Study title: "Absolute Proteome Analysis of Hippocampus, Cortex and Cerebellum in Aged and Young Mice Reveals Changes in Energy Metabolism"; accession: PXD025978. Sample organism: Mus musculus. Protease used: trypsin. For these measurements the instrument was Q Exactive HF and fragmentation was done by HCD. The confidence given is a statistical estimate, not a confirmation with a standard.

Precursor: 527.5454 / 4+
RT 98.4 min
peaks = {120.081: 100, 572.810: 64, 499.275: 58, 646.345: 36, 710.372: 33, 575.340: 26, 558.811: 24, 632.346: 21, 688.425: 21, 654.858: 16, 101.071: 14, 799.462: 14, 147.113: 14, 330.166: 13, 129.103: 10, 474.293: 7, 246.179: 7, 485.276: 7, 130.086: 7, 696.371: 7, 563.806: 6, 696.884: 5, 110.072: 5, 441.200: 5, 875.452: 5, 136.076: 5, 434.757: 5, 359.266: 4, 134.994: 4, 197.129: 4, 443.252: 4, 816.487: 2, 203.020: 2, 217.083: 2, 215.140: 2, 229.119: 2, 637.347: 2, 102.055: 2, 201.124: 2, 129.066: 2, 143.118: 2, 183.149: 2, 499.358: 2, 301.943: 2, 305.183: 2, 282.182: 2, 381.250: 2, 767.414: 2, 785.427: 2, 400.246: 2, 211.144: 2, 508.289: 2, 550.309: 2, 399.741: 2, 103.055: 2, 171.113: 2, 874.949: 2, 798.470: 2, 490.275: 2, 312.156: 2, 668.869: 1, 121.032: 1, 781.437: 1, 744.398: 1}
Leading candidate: ERLLREAEFFQLTDLVK (confidence 0.99)
Modifications: none; Chemical formula: C96H155N25O28; Calculated mass: 2106.1473 Da; Explained intensity: 77%; Precursor neutral mass: 2106.152 Da; Stretches of unproven order: E1-A7
Peaks accounted for: [(147.113, "y1"), (246.179, "y2"), (359.266, "y3"), (474.293, "y4"), (575.340, "y5"), (688.425, "y6"), (816.487, "y7"), (434.757, "b7(2+)"), (499.275, "b8(2+)"), (572.810, "b9(2+)"), (646.345, "b10(2+)"), (710.372, "b11(2+)"), (874.949, "b14(2+)"), (129.103, "y1-H2O"), (130.086, "y1-NH3"), (798.470, "y7-H2O"), (799.462, "y7-NH3"), (399.741, "y7-H2O(2+)"), (490.275, "b8-H2O(2+)"), (563.806, "b9-H2O(2+)"), (102.055, "a1"), (197.129, "int. LT-H2O"), (201.124, "int. DL-CO"), (215.140, "int. LT"), (217.083, "int. TD"), (229.119, "int. DL"), (312.156, "int. LTD-H2O"), (330.166, "int. LTD"), (443.252, "int. LTDL"), (101.071, "imm Q"), (120.081, "imm F")]